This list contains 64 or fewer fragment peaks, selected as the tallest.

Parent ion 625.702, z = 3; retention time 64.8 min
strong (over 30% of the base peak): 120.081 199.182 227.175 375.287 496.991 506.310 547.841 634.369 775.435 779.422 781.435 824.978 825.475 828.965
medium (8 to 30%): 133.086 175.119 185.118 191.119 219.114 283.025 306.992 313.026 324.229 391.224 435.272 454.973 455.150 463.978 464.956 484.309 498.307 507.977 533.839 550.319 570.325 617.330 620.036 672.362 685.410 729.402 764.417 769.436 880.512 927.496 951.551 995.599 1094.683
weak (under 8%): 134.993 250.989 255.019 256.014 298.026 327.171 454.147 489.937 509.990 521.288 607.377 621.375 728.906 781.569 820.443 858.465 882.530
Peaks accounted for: imm. F at 120.081; y1 at 175.119; int AF-CO at 191.119; a2 at 199.182; int AF at 219.114; b2 at 227.175; y6++ at 391.224; y3 at 435.272; b9++ at 498.307; y4 at 506.310; b10++ at 547.841; y14+++ at 550.319; y5-NH3 at 617.330; prec-NH3+++ at 620.036; b11++ at 621.375; y5 at 634.369; b12++ at 685.410; y6-NH3 at 764.417; y13++ at 775.435; y6 at 781.435; y14++ at 824.978; y14++ iso1 at 825.475; y7 at 880.512; y8 at 951.551; b9 at 995.599; b10 at 1094.683
What it could be:
1. LLVHKYGLAVFQAFLR - 90%
Modifications: none; Chemical formula: C92H143N23O19; Calculated mass: 1874.0931 Da; Explained intensity: 60%; From protein: Regulator of G-protein signaling 3 (RGS3, P49796); Organism: Homo sapiens; Observed mass: 1874.084 Da; Residues whose order the peaks leave open: H4-L8, F14-L15

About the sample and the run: Sample origin: Homo sapiens. The digest was prepared with trypsin. Precursors were fragmented using HCD.